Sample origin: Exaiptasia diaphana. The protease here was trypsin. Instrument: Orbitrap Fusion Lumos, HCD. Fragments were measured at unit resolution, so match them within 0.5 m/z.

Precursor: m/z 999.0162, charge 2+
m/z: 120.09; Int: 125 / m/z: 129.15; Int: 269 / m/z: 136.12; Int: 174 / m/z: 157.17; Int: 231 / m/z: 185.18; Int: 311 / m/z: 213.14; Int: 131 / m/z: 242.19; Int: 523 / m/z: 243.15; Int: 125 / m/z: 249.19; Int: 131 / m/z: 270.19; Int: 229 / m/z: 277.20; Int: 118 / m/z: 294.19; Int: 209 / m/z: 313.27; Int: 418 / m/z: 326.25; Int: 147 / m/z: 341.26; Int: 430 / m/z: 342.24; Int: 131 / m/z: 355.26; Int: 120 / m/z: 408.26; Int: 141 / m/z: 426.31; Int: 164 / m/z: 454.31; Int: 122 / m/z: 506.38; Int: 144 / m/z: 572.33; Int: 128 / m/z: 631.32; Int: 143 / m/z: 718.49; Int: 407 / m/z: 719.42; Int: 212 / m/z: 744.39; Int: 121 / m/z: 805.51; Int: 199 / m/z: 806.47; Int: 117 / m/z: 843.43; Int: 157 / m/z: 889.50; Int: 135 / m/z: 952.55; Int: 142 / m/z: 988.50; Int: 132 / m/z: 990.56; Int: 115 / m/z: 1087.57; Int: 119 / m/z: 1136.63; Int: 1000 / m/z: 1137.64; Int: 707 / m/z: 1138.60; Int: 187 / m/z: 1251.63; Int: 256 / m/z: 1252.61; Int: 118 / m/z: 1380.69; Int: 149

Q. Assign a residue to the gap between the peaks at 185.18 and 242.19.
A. Subtraction gives 57.01, which matches the residue mass of glycine (G) (57.02).

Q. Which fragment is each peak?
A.
294.19: y2
506.38: y4
718.49: y6
805.51: y7
952.55: y8
1136.63: y10
1251.63: y11
1380.69: y12
185.18: b2
242.19: b3
341.26: b4
454.31: b5
129.15: y1-H2O
277.20: y2-NH3
843.43: b8-H2O
157.17: a2
313.27: a4
426.31: a5
120.09: imm. F
136.12: imm. Y
719.42: y6 13C
806.47: y7 13C
1137.64: y10 13C
1252.61: y11 13C

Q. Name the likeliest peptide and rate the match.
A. AIGVLYEDPSFSPDLVFK (secure)

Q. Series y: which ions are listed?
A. y2, y4, y6, y7, y8, y10, y11 and y12.

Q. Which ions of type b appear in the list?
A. b2, b3, b4 and b5.